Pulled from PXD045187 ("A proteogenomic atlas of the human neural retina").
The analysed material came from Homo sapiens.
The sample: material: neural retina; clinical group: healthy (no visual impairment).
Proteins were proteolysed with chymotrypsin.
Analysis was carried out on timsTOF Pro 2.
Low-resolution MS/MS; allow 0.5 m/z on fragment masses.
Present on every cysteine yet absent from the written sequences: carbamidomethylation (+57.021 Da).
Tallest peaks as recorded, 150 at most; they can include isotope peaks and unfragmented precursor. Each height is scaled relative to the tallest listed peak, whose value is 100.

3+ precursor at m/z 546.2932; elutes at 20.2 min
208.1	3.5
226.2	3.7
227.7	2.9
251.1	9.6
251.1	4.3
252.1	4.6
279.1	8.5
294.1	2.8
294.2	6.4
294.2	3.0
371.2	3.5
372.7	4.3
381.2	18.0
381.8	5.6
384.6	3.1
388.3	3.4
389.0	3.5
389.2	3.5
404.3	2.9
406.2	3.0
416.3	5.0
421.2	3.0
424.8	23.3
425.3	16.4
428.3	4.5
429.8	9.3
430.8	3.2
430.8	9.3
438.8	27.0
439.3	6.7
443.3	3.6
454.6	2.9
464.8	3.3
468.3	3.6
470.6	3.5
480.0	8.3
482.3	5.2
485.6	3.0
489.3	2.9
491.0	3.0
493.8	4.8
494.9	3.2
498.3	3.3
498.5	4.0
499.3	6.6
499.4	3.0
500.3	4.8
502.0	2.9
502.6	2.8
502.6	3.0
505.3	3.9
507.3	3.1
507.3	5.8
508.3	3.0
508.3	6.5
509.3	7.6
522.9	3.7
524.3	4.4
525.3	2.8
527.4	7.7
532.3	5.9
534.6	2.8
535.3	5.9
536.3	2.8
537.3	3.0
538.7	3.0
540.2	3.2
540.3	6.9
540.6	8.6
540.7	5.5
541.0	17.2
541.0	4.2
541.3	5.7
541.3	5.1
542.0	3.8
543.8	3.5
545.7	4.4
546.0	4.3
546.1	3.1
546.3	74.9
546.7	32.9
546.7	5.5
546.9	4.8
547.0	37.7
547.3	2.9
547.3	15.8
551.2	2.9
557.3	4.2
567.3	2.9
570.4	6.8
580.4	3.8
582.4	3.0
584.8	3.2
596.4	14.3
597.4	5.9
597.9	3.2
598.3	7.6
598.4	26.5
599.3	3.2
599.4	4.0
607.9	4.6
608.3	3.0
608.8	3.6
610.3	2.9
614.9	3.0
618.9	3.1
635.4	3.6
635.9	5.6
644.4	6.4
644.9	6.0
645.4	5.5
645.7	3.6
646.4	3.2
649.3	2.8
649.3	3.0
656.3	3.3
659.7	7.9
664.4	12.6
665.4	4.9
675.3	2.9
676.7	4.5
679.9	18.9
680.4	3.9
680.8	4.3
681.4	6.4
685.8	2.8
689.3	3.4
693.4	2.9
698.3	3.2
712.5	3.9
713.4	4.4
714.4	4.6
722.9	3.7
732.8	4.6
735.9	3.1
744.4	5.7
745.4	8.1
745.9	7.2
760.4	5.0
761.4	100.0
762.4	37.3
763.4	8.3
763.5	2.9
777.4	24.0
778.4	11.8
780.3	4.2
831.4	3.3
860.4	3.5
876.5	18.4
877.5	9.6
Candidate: DYAGKNKVPELQKF [very strong, 99%]
Mods: none | Molecular formula: C75H117N19O22 | Matched intensity: 28% | From protein: Cytochrome c oxidase subunit 7A2-like, mitochondrial (COX7A2L, O14548) | Observed mass: 1635.858 Da | Residues the ladder does not order: D1-Y2, A3-N6, E10-Q12, K13-F14
Peak labels: a(2) 251.1; b(2) 279.1; y(2) 294.2; b(8)-H2O^2+ 429.8; b(8)^2+ 438.8; precursor-H2O^3+ 540.6; b(6) 649.3; y(5) 664.4; y(5) isotope 665.4; y(12)^2+ 679.9; y(6) 761.4; y(6) isotope 762.4; b(7) 777.4; b(7) isotope 778.4; b(8) 876.5; b(8) isotope 877.5